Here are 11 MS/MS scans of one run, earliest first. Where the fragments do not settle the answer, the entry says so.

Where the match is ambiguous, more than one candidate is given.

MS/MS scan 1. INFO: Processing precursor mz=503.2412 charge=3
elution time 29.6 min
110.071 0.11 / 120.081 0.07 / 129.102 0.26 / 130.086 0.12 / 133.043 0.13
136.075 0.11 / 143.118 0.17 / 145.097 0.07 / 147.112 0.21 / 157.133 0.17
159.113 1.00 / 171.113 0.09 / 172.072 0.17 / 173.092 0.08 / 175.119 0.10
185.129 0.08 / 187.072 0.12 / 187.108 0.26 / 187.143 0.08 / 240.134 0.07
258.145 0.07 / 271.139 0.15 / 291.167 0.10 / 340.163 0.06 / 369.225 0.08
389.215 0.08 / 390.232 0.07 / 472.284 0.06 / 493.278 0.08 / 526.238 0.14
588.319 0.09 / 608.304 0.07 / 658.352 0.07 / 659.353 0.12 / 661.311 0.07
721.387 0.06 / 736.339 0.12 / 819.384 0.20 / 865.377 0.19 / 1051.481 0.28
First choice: SVNGVSVEGEHHEK (confidence 0.90)
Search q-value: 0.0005
Peaks accounted for:
| m/z | ion |
|---|---|
| 147.112 | y1 |
| 340.163 | y5^2+ |
| 736.339 | y6 |
| 865.377 | y7 |
| 1051.481 | y9 |
| 526.238 | y9^2+ |
| 661.311 | y12^2+ |
| 187.108 | b2 |
| 129.102 | y1-18 |
| 130.086 | y1-17 |
| 258.145 | y2-18 |
| 159.113 | a2 |
| 172.072 | internal NG |
| 187.072 | internal EG |
| 271.139 | internal VNG |
| 110.071 | immonium H |

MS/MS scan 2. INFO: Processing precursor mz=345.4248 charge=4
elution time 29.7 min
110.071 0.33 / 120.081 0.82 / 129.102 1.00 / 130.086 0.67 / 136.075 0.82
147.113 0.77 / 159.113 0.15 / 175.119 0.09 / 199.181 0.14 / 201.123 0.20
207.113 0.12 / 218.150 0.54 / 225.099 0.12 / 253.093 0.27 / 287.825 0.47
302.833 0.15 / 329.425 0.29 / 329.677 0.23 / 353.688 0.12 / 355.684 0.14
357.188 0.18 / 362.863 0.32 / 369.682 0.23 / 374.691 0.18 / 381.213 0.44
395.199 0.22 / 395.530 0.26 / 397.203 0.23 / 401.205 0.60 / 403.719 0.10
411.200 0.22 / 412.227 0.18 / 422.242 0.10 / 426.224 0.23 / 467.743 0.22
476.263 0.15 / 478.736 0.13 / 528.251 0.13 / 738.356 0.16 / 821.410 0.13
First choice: LD[-18.0106]HKFDLM[+15.9949]YAK (confidence 0.85); alternatively another sequence or form (confidence 0.15)
Peaks accounted for:
| m/z | ion |
|---|---|
| 147.113 | y1 |
| 218.150 | y2 |
| 381.213 | y3 |
| 528.251 | y4 |
| 476.263 | b4 |
| 738.356 | b6 |
| 369.682 | b6^2+ |
| 426.224 | b7^2+ |
| 129.102 | y1-18 |
| 130.086 | y1-17 |
| 201.123 | y2-17 |
| 329.425 | p-64^4+ |
| 110.071 | immonium H |
| 120.081 | immonium F |
| 136.075 | immonium Y |
| 329.677 | p-64^4+ M+1 |

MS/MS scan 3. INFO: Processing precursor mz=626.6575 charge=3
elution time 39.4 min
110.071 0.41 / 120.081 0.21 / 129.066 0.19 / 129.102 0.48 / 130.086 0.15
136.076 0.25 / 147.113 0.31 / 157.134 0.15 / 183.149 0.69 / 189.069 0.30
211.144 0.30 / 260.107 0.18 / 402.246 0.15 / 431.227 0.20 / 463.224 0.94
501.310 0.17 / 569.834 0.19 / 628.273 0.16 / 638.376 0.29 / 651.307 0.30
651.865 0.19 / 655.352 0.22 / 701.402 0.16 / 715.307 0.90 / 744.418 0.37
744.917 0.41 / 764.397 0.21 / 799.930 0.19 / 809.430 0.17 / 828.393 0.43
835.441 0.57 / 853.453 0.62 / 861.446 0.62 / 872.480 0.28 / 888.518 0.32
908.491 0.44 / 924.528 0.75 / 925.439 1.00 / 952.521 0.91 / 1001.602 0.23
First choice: GAQERLPTVPLSGM[+15.9949]YNK via the M+1 peak (confidence 0.99)
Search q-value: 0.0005
Peaks accounted for:
| m/z | ion |
|---|---|
| 147.113 | y1 |
| 628.273 | y5 |
| 715.307 | y6 |
| 828.393 | y7 |
| 925.439 | y8 |
| 463.224 | y8^2+ |
| 129.066 | b2 |
| 655.352 | b6 |
| 853.453 | b8 |
| 952.521 | b9 |
| 129.102 | y1-18 |
| 130.086 | y1-17 |
| 651.307 | y6-64 |
| 764.397 | y7-64 |
| 861.446 | y8-64 |
| 431.227 | y8-64^2+ |
| 835.441 | b8-18 |
| 924.528 | a9 |
| 183.149 | internal LP-28 |
| 211.144 | internal LP |
| 136.076 | immonium Y |

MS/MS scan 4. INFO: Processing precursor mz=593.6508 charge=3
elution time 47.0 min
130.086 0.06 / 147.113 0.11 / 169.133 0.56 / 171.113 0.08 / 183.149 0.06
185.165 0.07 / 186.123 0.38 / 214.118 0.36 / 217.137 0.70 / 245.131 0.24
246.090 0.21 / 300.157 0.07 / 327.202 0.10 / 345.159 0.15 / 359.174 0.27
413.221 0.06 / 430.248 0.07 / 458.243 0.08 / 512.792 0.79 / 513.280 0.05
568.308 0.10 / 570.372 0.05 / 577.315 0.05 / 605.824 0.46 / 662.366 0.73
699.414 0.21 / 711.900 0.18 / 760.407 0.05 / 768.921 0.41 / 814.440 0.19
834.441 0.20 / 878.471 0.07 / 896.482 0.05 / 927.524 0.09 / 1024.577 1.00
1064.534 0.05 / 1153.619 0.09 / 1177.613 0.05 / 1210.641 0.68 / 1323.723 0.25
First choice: unassigned

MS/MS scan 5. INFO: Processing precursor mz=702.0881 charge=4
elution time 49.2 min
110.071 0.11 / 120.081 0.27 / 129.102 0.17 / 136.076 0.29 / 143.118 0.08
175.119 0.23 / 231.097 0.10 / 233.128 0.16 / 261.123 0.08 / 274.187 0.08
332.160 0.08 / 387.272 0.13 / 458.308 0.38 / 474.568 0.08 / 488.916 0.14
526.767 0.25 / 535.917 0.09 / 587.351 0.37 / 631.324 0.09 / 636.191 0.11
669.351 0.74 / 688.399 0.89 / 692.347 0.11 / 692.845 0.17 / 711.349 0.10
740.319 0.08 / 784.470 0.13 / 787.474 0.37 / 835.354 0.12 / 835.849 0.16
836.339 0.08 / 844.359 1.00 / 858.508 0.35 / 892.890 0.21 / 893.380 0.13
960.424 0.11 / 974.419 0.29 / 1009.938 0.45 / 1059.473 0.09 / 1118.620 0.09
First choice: KGYFEDRRPSANC[+47.9847]DPYAVTEAIVR (confidence 0.85); alternatively another sequence or form (confidence 0.15)
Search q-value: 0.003
Peaks accounted for:
| m/z | ion |
|---|---|
| 175.119 | y1 |
| 274.187 | y2 |
| 387.272 | y3 |
| 458.308 | y4 |
| 587.351 | y5 |
| 688.399 | y6 |
| 787.474 | y7 |
| 858.508 | y8 |
| 1118.620 | y10 |
| 740.319 | b6 |
| 526.767 | b8^2+ |
| 711.349 | b12^2+ |
| 474.568 | b12^3+ |
| 844.359 | b14^2+ |
| 892.890 | b15^2+ |
| 974.419 | b16^2+ |
| 1009.938 | b17^2+ |
| 1059.473 | b18^2+ |
| 332.160 | b3-17 |
| 835.354 | b14-18^2+ |
| 835.849 | b14-17^2+ |
| 231.097 | internal TE |
| 233.128 | internal PY-28 |
| 261.123 | internal PY |
| 636.191 | internal PSANC[+47.9847]D |
| 120.081 | immonium F |
| 136.076 | immonium Y |

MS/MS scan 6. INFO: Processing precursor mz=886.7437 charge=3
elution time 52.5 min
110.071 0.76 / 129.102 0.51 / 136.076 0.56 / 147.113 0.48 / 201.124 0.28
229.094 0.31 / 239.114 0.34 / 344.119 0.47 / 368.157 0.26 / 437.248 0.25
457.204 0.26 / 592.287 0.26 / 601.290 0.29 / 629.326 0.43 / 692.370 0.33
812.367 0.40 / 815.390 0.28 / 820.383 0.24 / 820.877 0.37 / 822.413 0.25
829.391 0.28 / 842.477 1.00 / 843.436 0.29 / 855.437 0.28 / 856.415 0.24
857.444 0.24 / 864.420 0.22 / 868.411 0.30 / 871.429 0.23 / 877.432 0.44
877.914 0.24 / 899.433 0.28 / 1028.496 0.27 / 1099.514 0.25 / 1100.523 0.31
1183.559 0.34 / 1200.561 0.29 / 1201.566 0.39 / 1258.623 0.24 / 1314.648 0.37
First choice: THEGWGVM[+15.9949]LPC[+57.0215]N[+0.9840]PPAHYPGLSYR via the M+2 peak (confidence 0.55); alternatively THEGWGVM[+15.9949]LPC[+57.0215]NPPAHYPGLSYR via the M+3 peak (confidence 0.15); alternatively another sequence or form (confidence 0.30)
Peaks accounted for (best match):
| m/z | ion |
|---|---|
| 692.370 | y6 |
| 855.437 | y7 |
| 629.326 | y11^2+ |
| 815.390 | y14^2+ |
| 239.114 | b2 |
| 368.157 | b3 |
| 1200.561 | y21-18^2+ |
| 110.071 | immonium H |
| 136.076 | immonium Y |

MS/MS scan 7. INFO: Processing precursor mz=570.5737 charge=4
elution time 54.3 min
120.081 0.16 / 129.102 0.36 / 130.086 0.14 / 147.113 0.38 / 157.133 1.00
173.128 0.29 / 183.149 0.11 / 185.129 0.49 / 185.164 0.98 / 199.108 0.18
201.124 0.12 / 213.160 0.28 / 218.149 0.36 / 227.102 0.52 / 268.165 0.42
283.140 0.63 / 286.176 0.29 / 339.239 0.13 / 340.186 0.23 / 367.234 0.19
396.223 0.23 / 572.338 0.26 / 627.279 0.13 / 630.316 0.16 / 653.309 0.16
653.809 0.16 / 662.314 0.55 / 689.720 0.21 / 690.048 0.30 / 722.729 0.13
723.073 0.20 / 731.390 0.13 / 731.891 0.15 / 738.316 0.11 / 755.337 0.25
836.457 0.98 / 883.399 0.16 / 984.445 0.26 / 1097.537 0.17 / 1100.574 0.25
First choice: LVIN[-17.0265]GKPITIFQERDPTNIK (confidence 0.35); alternatively another sequence or form (confidence 0.65)
Peaks accounted for:
| m/z | ion |
|---|---|
| 147.113 | y1 |
| 572.338 | y5 |
| 1100.574 | y9 |
| 731.390 | y12^2+ |
| 836.457 | y14^2+ |
| 689.720 | y18^3+ |
| 722.729 | y19^3+ |
| 213.160 | b2 |
| 129.102 | y1-18 |
| 130.086 | y1-17 |
| 185.164 | a2 |
| 283.140 | internal N[-17.0265]GK |
| 339.239 | internal KPI |
| 396.223 | internal IN[-17.0265]GK |
| 120.081 | immonium F |
| 690.048 | y18^3+ M+1 |
| 731.891 | y12^2+ M+1 |

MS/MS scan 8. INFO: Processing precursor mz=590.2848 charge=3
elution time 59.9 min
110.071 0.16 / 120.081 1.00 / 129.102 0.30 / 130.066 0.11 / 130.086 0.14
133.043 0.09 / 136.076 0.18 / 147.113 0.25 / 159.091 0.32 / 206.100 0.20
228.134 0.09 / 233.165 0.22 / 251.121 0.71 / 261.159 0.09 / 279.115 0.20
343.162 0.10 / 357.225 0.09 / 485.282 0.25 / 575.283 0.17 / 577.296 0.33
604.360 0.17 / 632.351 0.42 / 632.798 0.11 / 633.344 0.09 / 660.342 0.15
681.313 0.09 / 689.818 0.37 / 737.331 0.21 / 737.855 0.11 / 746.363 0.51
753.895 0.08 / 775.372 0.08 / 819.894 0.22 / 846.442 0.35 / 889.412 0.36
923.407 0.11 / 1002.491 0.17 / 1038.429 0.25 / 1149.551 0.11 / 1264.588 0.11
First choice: RSIQFVDWC[+57.0215]PT[+27.9949]GFK (confidence 0.85); alternatively another sequence or form (confidence 0.15)
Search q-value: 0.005
Peaks accounted for:
| m/z | ion |
|---|---|
| 147.113 | y1 |
| 577.296 | y5 |
| 737.331 | y6 |
| 923.407 | y7 |
| 1038.429 | y8 |
| 357.225 | b3 |
| 485.282 | b4 |
| 632.351 | b5 |
| 846.442 | b7 |
| 129.102 | y1-18 |
| 130.086 | y1-17 |
| 120.081 | immonium F |
| 133.043 | immonium C(cam) |
| 159.091 | immonium W |

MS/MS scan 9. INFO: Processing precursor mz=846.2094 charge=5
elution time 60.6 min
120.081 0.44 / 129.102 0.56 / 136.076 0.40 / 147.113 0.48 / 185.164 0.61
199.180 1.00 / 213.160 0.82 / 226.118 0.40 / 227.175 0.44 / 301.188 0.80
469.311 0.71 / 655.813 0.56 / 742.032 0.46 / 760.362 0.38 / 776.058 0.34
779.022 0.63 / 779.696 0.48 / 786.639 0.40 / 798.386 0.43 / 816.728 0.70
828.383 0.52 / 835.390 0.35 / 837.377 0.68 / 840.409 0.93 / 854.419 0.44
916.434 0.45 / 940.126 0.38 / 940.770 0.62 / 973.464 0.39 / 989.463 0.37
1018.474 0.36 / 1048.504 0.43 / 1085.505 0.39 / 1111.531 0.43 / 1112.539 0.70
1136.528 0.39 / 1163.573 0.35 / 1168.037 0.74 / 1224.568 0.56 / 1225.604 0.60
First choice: LLEM[+31.9898]NLMHAPQVADAILGNQM[+15.9949]FTHYDRAHIAQLC[+57.0215]EK (confidence 0.15); alternatively LLEMNLM[+31.9898]HAPQVADAILGNQM[+15.9949]FTHYDRAHIAQLC[+57.0215]EK (confidence 0.10); alternatively LLEM[+31.9898]NLMHAPQVADAILGNQMFTHYDRAH[+15.9949]IAQLC[+57.0215]EK (confidence 0.10); alternatively another sequence or form (confidence 0.65)
Peaks accounted for (best match):
| m/z | ion |
|---|---|
| 147.113 | y1 |
| 1018.474 | y16^2+ |
| 1168.037 | y19^2+ |
| 779.022 | y19^3+ |
| 1224.568 | y20^2+ |
| 816.728 | y20^3+ |
| 854.419 | y21^3+ |
| 916.434 | y23^3+ |
| 940.126 | y24^3+ |
| 227.175 | b2 |
| 1085.505 | b9 |
| 655.813 | b11^2+ |
| 798.386 | b14^2+ |
| 129.102 | y1-18 |
| 199.180 | a2 |
| 120.081 | immonium F |
| 136.076 | immonium Y |

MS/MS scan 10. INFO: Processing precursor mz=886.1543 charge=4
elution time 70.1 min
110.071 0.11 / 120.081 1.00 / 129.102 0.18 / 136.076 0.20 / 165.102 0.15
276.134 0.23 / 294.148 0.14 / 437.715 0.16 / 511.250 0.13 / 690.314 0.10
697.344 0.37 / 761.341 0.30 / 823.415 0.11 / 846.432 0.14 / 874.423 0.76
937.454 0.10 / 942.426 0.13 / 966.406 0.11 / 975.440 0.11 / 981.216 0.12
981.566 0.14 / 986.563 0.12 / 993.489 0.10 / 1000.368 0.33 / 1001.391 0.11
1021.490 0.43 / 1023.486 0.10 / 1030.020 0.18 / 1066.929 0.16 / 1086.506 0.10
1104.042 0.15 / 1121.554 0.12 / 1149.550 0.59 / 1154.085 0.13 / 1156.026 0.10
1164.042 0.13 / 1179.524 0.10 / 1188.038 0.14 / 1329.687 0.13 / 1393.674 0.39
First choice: FRC[+57.0215]PEALFQPSFLGMESC[+47.9847]GIHETTFNSIM[+15.9949]K (confidence 0.35); alternatively another sequence or form (confidence 0.65)
Peaks accounted for:
| m/z | ion |
|---|---|
| 294.148 | y2 |
| 1086.506 | y9 |
| 1393.674 | y12 |
| 697.344 | y12^2+ |
| 761.341 | b6 |
| 874.423 | b7 |
| 437.715 | b7^2+ |
| 1021.490 | b8 |
| 511.250 | b8^2+ |
| 1149.550 | b9 |
| 129.102 | y1-18 |
| 1329.687 | y12-64 |
| 846.432 | a7 |
| 1121.554 | a9 |
| 276.134 | internal FQ |
| 110.071 | immonium H |
| 120.081 | immonium F |

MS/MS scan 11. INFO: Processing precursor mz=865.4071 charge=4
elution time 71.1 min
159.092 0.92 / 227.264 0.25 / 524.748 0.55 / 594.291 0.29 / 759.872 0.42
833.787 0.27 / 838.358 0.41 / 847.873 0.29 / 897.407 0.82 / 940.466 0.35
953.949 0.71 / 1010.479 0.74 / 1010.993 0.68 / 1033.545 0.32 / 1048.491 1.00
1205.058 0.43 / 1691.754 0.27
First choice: LDRFKEPPAYGPM[+15.9949]C[+57.0215]DILWSDPLEDFGNEK via the M+3 peak (confidence 0.65); alternatively LDRFKEPP[+15.9949]AYGPMC[+57.0215]DILWSDPLEDFGNEK via the M+3 peak (confidence 0.05); alternatively LDRFKEPPAYGP[+15.9949]MC[+57.0215]DILWSDPLEDFGNEK via the M+3 peak (confidence 0.05); alternatively LDRFKEP[+15.9949]PAYGPMC[+57.0215]DILWSDPLEDFGNEK via the M+3 peak (confidence 0.05)
Peaks accounted for (best match):
| m/z | ion |
|---|---|
| 594.291 | y5 |
| 838.358 | y7 |
| 1048.491 | y9 |
| 524.748 | y9^2+ |
| 759.872 | b13^2+ |
| 897.407 | b15^2+ |
| 953.949 | b16^2+ |
| 1010.479 | b17^2+ |
| 159.092 | immonium W |

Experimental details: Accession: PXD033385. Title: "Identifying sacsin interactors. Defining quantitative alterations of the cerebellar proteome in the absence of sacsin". Species in the dataset: Homo sapiens and Mus musculus. The study asks what sacsin, the protein lost in the neurodegenerative ataxia ARSACS, does in neurons. Endogenous sacsin was immunoprecipitated from SH-SY5Y cells differentiated into neurons, with SACS knockout cells as the negative control, to find its interactors. Label-free proteomics compared cerebella of 5-month-old Sacs knockout and wild-type mice (3 each, each injected twice). Protein cleavage by trypsin. Precursors were fragmented using HCD.